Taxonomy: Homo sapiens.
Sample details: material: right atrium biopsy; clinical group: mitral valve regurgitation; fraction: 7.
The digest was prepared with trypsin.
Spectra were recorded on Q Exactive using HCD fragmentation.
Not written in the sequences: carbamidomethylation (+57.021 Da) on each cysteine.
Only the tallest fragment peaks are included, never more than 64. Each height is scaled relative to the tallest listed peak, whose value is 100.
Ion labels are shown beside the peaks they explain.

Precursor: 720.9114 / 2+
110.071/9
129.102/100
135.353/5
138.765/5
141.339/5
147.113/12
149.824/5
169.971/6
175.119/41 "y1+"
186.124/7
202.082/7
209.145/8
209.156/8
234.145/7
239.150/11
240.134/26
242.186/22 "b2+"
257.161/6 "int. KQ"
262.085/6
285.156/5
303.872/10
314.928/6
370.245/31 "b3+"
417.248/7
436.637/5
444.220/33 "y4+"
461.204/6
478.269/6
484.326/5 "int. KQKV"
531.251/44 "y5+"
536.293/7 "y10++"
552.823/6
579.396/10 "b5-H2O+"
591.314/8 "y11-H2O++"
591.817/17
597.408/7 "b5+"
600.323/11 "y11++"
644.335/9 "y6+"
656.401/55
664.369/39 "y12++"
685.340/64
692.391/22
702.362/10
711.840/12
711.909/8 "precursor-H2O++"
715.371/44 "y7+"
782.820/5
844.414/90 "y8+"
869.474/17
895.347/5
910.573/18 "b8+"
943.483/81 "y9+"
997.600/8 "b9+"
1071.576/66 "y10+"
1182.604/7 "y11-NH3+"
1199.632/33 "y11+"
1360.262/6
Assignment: LKQKVEALSPGDR
Assignment confidence: 0.99
Mods: none
Elemental formula: C62H109N19O20
Bonds covered: 10 of 12
Species: Homo sapiens
Order taken from the database: P10-D12